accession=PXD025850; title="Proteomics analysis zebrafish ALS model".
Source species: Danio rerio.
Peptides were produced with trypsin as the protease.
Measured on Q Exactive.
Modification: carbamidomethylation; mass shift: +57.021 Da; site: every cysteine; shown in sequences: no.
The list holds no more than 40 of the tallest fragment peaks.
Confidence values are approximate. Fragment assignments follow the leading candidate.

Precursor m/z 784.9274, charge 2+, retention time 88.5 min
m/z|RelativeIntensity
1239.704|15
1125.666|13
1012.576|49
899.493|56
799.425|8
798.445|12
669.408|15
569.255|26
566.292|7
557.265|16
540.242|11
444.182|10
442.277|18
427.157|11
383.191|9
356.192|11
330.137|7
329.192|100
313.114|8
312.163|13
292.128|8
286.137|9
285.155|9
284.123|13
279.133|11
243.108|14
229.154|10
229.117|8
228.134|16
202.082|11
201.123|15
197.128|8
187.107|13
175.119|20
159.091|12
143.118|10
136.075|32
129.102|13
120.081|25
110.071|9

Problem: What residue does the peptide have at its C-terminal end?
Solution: R (arginine).

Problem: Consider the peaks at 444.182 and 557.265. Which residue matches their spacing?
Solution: Gap: 113.083 | Match: leucine or isoleucine (L/I) | Residue mass: 113.084

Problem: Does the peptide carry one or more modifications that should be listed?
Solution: The answer is no.

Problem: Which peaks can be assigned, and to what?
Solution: y1 +R at 175.119 | y3 +PG at 329.192 | y4 +L at 442.277 | y6 +NL at 669.408 | y7 +E at 798.445 | y8 +T at 899.493 | y9 +I at 1012.576 | y10 +L at 1125.666 | y11 +N at 1239.704 | b2 +SN at 202.082 | b3 +Q at 330.137 | b4 +N at 444.182 | b5 +L at 557.265 | y3-NH3 at 312.163 | b3-NH3 at 313.114 | b4-NH3 at 427.157 | b5-NH3 at 540.242 | NL internal at 228.134 | NQ internal at 243.108 | QNL internal at 356.192

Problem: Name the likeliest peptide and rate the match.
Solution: SNQNLITENLLPGR
Chance of being right: 90%